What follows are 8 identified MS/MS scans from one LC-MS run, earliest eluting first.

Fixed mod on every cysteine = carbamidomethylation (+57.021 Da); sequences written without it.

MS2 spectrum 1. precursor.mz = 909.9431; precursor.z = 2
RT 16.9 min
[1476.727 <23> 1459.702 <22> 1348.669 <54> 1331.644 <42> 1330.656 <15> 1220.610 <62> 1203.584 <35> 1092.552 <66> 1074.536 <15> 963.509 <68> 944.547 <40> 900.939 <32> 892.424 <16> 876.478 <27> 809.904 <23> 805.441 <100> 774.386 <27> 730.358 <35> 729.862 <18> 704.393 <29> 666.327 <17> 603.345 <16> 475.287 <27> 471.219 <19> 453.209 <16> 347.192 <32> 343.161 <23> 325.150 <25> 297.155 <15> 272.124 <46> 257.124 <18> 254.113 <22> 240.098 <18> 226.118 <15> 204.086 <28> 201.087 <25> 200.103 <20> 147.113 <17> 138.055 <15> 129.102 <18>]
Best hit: EAAAQQQESATTQKAEK - confident
Precursor error: -2.1 ppm
Backbone bonds with an ion: 14 of 16
Protein's organism: Bos taurus
Stretches of unproven order: E1-A2, A15-E16
Peak assignments:
  129.102 y1-H2O+
  147.113 y1+
  200.103 internal AQ
  201.087 b2+
  254.113 b3-H2O+
  257.124 internal QQ
  272.124 b3+
  325.150 b4-H2O+
  343.161 b4+
  347.192 y3+
  453.209 b5-H2O+
  471.219 b5+
  475.287 y4+
  603.345 y5+
  666.327 y12-NH3++
  704.393 y6+
  729.862 y13-H2O++
  730.358 y13-NH3++
  774.386 y14++
  805.441 y7+
  809.904 y15++
  876.478 y8+
  900.939 precursor-H2O++
  963.509 y9+
  1074.536 y10-H2O+
  1092.552 y10+
  1203.584 y11-NH3+
  1220.610 y11+
  1330.656 y12-H2O+
  1331.644 y12-NH3+
  1348.669 y12+
  1459.702 y13-NH3+
  1476.727 y13+

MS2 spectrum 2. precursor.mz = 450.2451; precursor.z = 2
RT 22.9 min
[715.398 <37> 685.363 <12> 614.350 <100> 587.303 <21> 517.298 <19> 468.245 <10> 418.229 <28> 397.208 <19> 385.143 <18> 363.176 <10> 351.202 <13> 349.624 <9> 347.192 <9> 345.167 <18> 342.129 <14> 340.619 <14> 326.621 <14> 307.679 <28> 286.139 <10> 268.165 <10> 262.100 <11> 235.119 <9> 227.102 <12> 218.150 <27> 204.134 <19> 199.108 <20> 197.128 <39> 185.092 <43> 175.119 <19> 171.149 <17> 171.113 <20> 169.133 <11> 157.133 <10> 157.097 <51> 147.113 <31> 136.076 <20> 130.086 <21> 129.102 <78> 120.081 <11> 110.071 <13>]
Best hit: SPTPVAEAK - confident
Precursor error: -0.4 ppm
Backbone bonds with an ion: 7 of 8
Protein's organism: Bos taurus
Stretches of unproven order: S1-P2
Peak assignments:
  129.102 y1-H2O+
  130.086 y1-NH3+
  147.113 y1+
  157.097 a2+
  169.133 internal PV-CO
  171.113 internal VA
  185.092 b2+
  197.128 internal PV
  199.108 internal PT
  218.150 y2+
  268.165 internal PVA
  286.139 b3+
  307.679 y6++
  347.192 y3+
  397.208 internal PVAE
  418.229 y4+
  468.245 internal PVAEA
  517.298 y5+
  614.350 y6+
  715.398 y7+

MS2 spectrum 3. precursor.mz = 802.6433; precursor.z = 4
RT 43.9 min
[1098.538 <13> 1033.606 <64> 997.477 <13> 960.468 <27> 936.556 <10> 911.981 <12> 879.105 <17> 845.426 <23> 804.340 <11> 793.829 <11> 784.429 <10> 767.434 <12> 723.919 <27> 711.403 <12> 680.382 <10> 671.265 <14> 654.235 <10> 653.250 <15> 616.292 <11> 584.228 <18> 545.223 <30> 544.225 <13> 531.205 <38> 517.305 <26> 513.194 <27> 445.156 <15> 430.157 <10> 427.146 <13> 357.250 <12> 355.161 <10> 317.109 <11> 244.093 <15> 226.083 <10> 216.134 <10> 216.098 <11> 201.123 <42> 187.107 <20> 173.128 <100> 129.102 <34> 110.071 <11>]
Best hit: SLENETPNKEEDCQSPTSKPPKPEQPLK - probable
Precursor error: +1.2 ppm
Backbone bonds with an ion: 9 of 27
Protein's organism: Bos taurus
Stretches of unproven order: S1-L2, E3-E5, P7-Q14, P16-K19, P21-K22, P23-Q25, P26-K28
Peak assignments:
  129.102 y1-H2O+
  173.128 a2+
  201.123 b2+
  216.098 internal QS
  216.134 internal SK
  226.083 internal EN-H2O
  244.093 internal EN
  355.161 internal PEQ
  357.250 y3+
  517.305 y9++
  711.403 y6+
  723.919 y13++
  767.434 y14++
  845.426 y22+++
  879.105 y23+++
  936.556 y8+
  1033.606 y9+

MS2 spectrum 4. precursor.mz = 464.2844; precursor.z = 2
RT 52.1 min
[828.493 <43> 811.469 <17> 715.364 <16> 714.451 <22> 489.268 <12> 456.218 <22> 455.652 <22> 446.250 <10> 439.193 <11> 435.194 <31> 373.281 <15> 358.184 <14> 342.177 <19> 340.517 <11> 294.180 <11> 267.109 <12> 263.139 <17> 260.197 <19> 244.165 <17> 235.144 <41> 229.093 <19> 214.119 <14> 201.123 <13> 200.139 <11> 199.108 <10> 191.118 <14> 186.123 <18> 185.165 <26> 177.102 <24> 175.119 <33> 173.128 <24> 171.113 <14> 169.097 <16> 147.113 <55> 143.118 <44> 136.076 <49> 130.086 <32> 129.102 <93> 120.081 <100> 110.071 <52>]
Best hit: VNNNLLIK - confident
Precursor error: -0.7 ppm
Backbone bonds with an ion: 5 of 7
Stretches of unproven order: N3-L5
Peak assignments:
  129.102 y1-H2O+
  130.086 y1-NH3+
  147.113 y1+
  186.123 a2+
  214.119 b2+
  260.197 y2+
  342.177 internal NNL
  373.281 y3+
  456.218 internal NNNL
  714.451 y6+
  811.469 y7-NH3+
  828.493 y7+

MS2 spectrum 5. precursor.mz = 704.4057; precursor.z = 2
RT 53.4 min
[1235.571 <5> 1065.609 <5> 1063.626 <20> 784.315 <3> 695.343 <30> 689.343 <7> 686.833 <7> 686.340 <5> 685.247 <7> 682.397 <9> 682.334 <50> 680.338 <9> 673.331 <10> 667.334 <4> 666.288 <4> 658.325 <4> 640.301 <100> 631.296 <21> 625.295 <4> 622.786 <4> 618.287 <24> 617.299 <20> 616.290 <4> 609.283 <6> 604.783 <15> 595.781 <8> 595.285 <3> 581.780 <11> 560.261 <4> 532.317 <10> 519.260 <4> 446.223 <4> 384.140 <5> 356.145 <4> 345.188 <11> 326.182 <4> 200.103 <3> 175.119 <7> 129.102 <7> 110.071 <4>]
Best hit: TSRPPVNTVLPAR - probable
Precursor error: -1.8 ppm
Backbone bonds with an ion: 3 of 12
Protein's organism: Bos taurus
Stretches of unproven order: T1-R3, P4-L10, P11-A12
Peak assignments:
  175.119 y1+
  326.182 y3-NH3+
  345.188 b3+
  532.317 y10++
  1063.626 y10+
  1065.609 b10+

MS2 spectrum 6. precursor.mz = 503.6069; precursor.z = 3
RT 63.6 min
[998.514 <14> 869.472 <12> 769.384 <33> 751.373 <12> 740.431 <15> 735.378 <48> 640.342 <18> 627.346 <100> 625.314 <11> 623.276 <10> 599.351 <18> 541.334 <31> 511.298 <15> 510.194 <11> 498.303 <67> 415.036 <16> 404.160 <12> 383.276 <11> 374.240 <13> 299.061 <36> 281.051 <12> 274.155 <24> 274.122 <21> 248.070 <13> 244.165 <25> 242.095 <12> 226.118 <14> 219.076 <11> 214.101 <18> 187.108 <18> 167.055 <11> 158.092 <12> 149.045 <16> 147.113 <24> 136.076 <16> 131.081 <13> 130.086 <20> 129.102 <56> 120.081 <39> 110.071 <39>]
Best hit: RILDEIEEHNIK - confident
Precursor error: -0.4 ppm
Backbone bonds with an ion: 9 of 11
Protein's organism: Bos taurus
Stretches of unproven order: R1-L3
Peak assignments:
  110.071 imm H
  129.102 y1-H2O+
  130.086 y1-NH3+
  147.113 y1+
  374.240 y3+
  383.276 b3+
  498.303 b4+
  510.194 internal EEHN
  511.298 y4+
  599.351 a5+
  625.314 b10++
  627.346 b5+
  640.342 y5+
  740.431 b6+
  751.373 y6-H2O+
  769.384 y6+
  869.472 b7+
  998.514 b8+

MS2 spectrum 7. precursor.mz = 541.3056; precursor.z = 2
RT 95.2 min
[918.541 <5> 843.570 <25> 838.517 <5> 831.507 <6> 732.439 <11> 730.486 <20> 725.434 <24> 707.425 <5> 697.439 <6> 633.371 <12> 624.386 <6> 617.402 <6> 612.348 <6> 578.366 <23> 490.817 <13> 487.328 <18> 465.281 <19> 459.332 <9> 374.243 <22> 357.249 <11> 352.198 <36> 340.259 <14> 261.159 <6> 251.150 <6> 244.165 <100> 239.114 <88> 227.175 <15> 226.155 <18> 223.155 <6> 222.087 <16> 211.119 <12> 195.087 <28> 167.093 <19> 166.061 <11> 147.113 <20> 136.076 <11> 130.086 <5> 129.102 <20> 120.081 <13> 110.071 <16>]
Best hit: YSVVTFLPR - probable
Precursor error: -0.1 ppm
Backbone bonds with an ion: 4 of 8
Protein's organism: Bos taurus
Stretches of unproven order: T5-R9
Peak assignments:
  120.081 imm F
  136.076 imm Y
  633.371 y5+
  732.439 y6+
  831.507 y7+
  918.541 y8+
Likely interfering peptide: THILLFLPK (2+, m/z 541.34): y1+ 147.113, b2+ 239.114, y2+ 244.165, b3+ 352.198, y3+ 357.249, b4+ 465.281, b5+ 578.366, y5+ 617.402, b6+ 725.434, y6+ 730.486, b7+ 838.517, y7+ 843.570

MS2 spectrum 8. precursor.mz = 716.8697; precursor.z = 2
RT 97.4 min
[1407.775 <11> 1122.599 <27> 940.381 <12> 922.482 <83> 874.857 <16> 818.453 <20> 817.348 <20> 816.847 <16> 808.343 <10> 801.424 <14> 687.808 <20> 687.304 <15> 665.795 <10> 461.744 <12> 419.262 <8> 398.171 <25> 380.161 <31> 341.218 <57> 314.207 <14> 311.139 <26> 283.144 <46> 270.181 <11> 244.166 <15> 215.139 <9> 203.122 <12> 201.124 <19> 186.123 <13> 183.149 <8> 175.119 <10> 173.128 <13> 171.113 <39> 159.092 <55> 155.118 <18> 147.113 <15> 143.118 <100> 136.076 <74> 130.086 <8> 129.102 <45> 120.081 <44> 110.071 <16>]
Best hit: YFSLPFCVGSKK - probable
Precursor error: +1.9 ppm
Backbone bonds with an ion: 5 of 11
Protein's organism: Bos taurus
Stretches of unproven order: Y1-F2, P5-V8, G9-K11
Peak assignments:
  120.081 imm F
  129.102 y1-H2O+
  130.086 y1-NH3+
  136.076 imm Y
  147.113 y1+
  283.144 a2+
  311.139 b2+
  380.161 b3-H2O+
  398.171 b3+
  419.262 y4+
  461.744 y8++
  922.482 y8+
  1122.599 y10+

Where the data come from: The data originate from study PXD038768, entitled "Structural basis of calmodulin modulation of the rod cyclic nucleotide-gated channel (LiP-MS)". Organism(s): Bos taurus. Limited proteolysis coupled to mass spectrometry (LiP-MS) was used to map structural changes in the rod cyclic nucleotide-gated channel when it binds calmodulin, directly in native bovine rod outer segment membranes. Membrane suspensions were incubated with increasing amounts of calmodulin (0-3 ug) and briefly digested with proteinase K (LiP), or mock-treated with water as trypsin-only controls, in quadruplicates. Conditions of this sample: material: rod outer segment membranes. Proteins were cut into peptides with trypsin. How were the spectra acquired? On Orbitrap Exploris 480, using HCD.